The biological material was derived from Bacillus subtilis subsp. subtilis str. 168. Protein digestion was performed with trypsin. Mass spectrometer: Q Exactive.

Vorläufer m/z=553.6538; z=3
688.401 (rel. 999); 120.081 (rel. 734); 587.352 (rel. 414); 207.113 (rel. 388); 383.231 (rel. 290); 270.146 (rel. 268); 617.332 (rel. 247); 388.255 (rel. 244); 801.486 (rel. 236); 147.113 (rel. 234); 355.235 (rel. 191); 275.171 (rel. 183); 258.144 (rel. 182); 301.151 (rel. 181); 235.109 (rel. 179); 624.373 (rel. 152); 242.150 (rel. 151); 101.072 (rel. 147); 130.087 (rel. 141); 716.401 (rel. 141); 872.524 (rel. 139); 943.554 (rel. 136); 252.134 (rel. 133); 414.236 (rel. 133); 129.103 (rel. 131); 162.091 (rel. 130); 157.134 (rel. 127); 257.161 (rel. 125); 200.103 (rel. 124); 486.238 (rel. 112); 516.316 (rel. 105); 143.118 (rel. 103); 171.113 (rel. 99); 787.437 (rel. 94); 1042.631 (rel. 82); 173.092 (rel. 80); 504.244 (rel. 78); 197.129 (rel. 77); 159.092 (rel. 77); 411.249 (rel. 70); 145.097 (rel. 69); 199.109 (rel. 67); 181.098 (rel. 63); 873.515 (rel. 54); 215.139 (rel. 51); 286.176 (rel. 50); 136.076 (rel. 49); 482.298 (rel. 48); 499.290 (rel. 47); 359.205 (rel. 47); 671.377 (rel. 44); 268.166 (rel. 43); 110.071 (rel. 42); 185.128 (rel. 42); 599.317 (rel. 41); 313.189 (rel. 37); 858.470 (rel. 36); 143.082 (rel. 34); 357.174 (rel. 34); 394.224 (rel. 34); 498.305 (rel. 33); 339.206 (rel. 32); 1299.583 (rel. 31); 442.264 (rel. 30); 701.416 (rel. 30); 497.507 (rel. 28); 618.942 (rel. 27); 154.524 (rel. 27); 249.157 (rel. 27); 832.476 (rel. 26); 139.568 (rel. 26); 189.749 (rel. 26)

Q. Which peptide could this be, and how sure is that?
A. FSPTAIVAAITAQIQK
P(correct): 99%

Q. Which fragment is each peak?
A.
ion	m/z
y6+	688.401
immonium F	120.081
y5+	587.352
a2+	207.113
internal PTAI	383.231
internal PTA	270.146
b6+	617.332
y3+	388.255
y7+	801.486
y1+	147.113
internal AIVA	355.235
y2+	275.171
y2-NH3+	258.144
internal TAQ	301.151
b2+	235.109
internal QI	242.150
immonium Q	101.072
y1-NH3+	130.087
b7+	716.401
y8+	872.524
y9+	943.554
internal PTA-H2O	252.134
internal ITAQ	414.236
y1-H2O+	129.103
internal AI-CO	157.134
y2-H2O+	257.161
internal AQ	200.103
b5-H2O+	486.238
y4+	516.316
internal VA-CO	143.118
internal VA	171.113
b8+	787.437
y10+	1042.631
internal TA	173.092
b5+	504.244
internal IT-H2O	197.129
internal TA-CO	145.097
internal PT	199.109
internal PT-H2O	181.098
internal IT	215.139
internal TAI	286.176
internal PTAIV	482.298
y4-NH3+	499.290
y6-NH3+	671.377
internal TAI-H2O	268.166
internal AI	185.128
b6-H2O+	599.317
internal AQI	313.189
b9+	858.470
internal AA	143.082
y4-H2O+	498.305

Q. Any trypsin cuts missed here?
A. No site was missed.

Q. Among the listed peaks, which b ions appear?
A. b2, b5, b6, b7, b8 and b9.